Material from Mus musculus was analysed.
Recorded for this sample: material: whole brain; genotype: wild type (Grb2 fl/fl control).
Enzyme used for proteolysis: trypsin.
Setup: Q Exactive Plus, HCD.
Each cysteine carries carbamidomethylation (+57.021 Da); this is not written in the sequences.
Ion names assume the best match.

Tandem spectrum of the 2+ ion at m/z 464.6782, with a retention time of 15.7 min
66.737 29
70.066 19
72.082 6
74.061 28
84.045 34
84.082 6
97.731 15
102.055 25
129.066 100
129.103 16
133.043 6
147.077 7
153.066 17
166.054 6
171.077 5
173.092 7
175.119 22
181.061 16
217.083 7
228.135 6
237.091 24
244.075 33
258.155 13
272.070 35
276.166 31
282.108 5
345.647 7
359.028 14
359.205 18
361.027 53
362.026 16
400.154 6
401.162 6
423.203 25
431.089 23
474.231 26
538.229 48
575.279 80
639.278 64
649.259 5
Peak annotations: 575.279 [y5-CH4SO] | 639.278 [y5] | 538.229 [y4] | 272.070 [b2-H2O] | 84.045 [immonium E-H2O] | 276.166 [y2] | 74.061 [immonium T] | 474.231 [y4-CH4SO] | 423.203 [y3] | 102.055 [a1] | 175.119 [y1] | 359.205 [y3-CH4SO] | 258.155 [y2-H2O] | 133.043 [immonium C(cam)] | 400.154 [y6(2+)]
First choice: ECTDM[+15.9949]TR
Estimated probability: 99%
Molecular formula: C33H57N11O16S2
Precursor mass error: -0.8 ppm
Explained intensity: 51%
Bond coverage: 6 of 6
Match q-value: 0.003
From protein: Transcription elongation factor A (SII)-like 6 (Tceal6, Q9DB24)
Protein's organism: Mus musculus
Precursor neutral mass: 927.342 Da